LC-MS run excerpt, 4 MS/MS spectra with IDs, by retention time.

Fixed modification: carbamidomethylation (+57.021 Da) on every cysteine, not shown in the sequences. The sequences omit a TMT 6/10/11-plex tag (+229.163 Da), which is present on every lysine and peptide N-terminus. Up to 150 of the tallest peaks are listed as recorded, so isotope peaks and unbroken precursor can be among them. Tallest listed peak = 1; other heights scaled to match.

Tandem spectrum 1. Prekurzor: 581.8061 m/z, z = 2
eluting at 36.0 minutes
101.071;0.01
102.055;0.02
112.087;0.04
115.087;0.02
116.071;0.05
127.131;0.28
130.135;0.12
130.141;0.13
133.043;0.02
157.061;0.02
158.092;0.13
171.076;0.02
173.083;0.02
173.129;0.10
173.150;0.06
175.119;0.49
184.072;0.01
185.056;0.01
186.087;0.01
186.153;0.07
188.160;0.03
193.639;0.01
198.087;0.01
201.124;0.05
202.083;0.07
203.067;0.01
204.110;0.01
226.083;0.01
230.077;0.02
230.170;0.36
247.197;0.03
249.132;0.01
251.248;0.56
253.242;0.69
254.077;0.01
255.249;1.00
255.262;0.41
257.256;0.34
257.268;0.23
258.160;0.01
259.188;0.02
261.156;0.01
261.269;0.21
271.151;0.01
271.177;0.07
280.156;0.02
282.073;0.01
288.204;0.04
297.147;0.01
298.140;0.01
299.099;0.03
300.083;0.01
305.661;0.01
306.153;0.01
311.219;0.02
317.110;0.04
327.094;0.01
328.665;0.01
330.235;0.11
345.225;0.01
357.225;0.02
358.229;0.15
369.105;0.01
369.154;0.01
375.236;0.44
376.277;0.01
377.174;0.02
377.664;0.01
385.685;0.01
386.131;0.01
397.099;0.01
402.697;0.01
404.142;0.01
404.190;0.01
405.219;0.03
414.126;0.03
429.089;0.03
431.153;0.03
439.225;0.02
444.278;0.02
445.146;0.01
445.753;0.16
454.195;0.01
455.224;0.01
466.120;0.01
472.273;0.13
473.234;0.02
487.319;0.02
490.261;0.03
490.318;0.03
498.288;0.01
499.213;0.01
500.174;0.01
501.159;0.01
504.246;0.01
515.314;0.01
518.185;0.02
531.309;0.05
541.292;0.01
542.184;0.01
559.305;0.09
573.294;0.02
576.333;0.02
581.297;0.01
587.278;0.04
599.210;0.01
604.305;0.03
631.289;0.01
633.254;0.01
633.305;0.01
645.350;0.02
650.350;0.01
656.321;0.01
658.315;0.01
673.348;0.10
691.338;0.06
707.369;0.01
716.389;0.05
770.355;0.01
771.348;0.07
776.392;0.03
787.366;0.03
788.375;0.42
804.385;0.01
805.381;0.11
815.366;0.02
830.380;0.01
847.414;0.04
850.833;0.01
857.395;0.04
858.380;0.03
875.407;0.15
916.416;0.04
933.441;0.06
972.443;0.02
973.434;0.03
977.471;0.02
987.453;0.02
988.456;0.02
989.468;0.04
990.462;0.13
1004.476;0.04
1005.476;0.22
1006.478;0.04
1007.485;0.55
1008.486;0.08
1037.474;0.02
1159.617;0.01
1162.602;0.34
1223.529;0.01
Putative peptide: QNSNDSLR - 99%
Mods: only the fixed ones
Precursor mass error: +3.0 ppm
From protein: Actinin alpha 4 (A0A3Q2DD20)
Location: 631-638
Order not shown by the fragments: none
Assigned peaks: 101.071 is immonium Q; 112.087 is immonium R-NH3; 127.131 is reporter ion; 130.135 is reporter ion; 130.141 is reporter ion; 158.092 is y1-NH3; 175.119 is y1; 230.170 is cleaved tag; 271.177 is y2-NH3; 288.204 is y2; 299.099 is internal SND-H2O; 317.110 is internal SND; 330.235 is a1; 357.225 is y3-H2O; 358.229 is b1; 375.236 is y3; 404.142 is internal SNDS; 431.153 is internal NSND; 444.278 is a2; 472.273 is b2; 473.234 is y4-NH3; 490.261 is y4; 531.309 is a3; 541.292 is b3-H2O; 559.305 is b3; 573.294 is prec-NH3++; 587.278 is y5-NH3; 604.305 is y5; 645.350 is a4; 656.321 is b4-NH3; 673.348 is b4; 691.338 is y6; 771.348 is b5-NH3; 787.366 is y7-H2O; 788.375 is b5; 805.381 is y7; 847.414 is a6; 857.395 is b6-H2O; 858.380 is b6-NH3; 875.407 is b6; 1162.602 is prec

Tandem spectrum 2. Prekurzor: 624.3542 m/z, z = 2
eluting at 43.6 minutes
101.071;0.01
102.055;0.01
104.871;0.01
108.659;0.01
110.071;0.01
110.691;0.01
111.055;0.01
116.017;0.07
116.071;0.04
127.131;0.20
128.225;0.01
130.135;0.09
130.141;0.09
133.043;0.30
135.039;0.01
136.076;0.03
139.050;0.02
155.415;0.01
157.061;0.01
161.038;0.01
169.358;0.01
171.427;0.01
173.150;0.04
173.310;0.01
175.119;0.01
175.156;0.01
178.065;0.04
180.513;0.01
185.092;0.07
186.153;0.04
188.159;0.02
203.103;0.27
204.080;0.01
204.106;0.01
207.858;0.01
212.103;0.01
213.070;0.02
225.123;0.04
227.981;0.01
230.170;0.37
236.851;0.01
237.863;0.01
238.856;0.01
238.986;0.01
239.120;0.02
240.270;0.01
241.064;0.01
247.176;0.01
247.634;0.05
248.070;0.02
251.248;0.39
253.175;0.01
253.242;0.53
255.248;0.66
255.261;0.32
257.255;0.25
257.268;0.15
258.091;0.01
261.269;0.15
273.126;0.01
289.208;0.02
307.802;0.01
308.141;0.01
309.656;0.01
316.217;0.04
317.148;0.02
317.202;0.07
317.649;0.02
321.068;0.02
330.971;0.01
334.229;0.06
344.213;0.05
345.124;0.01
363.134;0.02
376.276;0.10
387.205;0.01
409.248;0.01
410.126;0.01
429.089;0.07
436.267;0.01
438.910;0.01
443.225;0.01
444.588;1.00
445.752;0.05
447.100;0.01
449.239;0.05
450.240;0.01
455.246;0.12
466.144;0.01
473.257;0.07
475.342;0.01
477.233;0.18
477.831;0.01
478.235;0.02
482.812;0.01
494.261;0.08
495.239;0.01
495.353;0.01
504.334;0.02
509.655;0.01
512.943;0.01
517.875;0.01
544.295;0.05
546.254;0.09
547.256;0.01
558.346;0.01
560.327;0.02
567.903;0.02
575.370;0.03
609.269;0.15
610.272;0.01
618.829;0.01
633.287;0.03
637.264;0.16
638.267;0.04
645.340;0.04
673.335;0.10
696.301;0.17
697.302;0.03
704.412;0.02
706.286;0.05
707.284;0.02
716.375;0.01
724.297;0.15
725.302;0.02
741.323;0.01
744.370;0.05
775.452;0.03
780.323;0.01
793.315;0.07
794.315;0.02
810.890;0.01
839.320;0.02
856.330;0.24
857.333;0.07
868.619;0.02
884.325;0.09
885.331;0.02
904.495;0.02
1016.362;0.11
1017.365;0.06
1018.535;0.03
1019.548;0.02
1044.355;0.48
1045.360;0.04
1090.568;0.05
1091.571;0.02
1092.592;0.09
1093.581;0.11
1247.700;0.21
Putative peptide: NEAEAQK - 90%
Mods: only the fixed ones
Precursor mass error: +1.2 ppm
From protein: RAB GTPase activating protein 1 like (RABGAP1L, A0A3Q2D3M7)
Location: 130-136
Order not shown by the fragments: none
Assigned peaks: 101.071 is immonium Q; 102.055 is immonium E; 127.131 is reporter ion; 130.135 is reporter ion; 130.141 is reporter ion; 230.170 is cleaved tag; 316.217 is a1; 344.213 is b1; 376.276 is y1; 455.246 is b2-H2O; 473.257 is b2; 504.334 is y2; 544.295 is b3; 558.346 is y3-NH3; 575.370 is y3; 645.340 is a4; 673.335 is b4; 704.412 is y4; 716.375 is a5; 744.370 is b5; 775.452 is y5; 904.495 is y6; 1247.700 is prec

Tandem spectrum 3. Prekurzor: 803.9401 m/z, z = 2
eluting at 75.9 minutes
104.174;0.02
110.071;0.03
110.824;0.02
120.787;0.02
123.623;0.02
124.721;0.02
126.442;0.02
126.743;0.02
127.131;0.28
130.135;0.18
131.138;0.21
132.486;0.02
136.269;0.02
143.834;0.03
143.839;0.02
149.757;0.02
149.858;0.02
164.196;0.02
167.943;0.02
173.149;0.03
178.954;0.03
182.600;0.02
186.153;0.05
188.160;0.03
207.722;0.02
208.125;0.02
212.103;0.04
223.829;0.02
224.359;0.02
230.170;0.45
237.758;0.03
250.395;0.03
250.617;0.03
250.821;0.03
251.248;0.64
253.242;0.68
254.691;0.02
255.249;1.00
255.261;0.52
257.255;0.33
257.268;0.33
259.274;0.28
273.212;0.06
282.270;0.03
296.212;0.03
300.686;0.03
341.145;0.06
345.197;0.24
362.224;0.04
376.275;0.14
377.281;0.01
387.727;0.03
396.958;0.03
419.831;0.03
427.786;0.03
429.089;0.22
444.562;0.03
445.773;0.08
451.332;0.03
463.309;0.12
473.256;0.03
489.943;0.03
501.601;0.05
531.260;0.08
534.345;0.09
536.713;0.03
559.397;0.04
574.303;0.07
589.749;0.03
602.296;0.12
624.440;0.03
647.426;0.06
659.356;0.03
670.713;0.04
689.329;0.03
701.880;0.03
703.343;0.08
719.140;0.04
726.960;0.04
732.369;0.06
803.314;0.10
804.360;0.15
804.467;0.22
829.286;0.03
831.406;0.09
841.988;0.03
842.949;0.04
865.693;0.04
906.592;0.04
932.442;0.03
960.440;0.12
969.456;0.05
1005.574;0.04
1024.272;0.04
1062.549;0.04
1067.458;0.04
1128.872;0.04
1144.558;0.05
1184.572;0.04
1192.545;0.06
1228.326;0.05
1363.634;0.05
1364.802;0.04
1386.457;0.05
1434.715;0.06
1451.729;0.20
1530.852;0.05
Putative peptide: DQETQELASK - 90%
Mods: only the fixed ones
Precursor mass error: +2.5 ppm
From protein: Purine rich element binding protein B (A0A3Q2CEF5)
Location: 33-42
Order not shown by the fragments: none
Assigned peaks: 127.131 is reporter ion; 130.135 is reporter ion; 131.138 is reporter ion; 230.170 is cleaved tag; 345.197 is b1; 376.275 is y1; 377.281 is y1 isotope; 463.309 is y2; 473.256 is b2; 534.345 is y3; 574.303 is a3; 602.296 is b3; 647.426 is y4; 703.343 is b4; 831.406 is b5; 960.440 is b6; 1005.574 is y7; 1144.558 is b8

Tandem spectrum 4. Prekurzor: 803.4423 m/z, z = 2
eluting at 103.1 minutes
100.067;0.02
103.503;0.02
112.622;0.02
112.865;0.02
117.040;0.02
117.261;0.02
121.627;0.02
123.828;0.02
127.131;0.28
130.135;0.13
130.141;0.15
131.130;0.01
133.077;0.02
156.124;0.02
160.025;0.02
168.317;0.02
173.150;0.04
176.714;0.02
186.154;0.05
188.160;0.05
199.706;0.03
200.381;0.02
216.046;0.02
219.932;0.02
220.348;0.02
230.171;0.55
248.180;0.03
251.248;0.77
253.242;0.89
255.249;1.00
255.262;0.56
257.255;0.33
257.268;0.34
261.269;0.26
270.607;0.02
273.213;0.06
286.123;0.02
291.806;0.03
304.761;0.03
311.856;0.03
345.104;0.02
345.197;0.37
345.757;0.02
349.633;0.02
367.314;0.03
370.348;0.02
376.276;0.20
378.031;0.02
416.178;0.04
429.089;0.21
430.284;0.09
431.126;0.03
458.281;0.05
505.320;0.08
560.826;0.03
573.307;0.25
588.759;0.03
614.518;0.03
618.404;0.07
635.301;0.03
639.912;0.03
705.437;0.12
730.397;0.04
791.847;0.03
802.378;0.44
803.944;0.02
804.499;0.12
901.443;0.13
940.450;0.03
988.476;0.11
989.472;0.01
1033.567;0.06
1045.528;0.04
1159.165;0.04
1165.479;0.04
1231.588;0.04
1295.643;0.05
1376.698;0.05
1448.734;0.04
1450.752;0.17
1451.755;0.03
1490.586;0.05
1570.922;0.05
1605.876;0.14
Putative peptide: DIDGGDVSLEK - 99%
Mods: only the fixed ones
Precursor mass error: +2.3 ppm
From protein: phospholipid-hydroperoxide glutathione peroxidase (A0A3Q2DD15)
Location: 23-33
Order not shown by the fragments: G4-V7
Assigned peaks: 127.131 is reporter ion; 130.135 is reporter ion; 130.141 is reporter ion; 230.171 is cleaved tag; 345.197 is b1; 376.276 is y1; 430.284 is a2; 458.281 is b2; 505.320 is y2; 573.307 is b3; 618.404 is y3; 705.437 is y4; 901.443 is b7; 988.476 is b8; 989.472 is b8 isotope; 1033.567 is y8; 1605.876 is prec

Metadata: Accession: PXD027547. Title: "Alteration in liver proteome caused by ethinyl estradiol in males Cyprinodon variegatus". The specimen is from Cyprinodon variegatus. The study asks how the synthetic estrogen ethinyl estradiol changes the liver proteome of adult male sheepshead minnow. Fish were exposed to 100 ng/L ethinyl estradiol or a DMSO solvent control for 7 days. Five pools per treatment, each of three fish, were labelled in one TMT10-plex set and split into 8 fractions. Recorded for this sample: run type: fraction series; material: liver; sex: male; TMT mix: 5 ethinyl estradiol 100 ng/L pools and 5 solvent control (DMSO) pools; time: 7 days exposure. Protein cleavage by trypsin. The experiment used LTQ Orbitrap Elite as its mass spectrometer.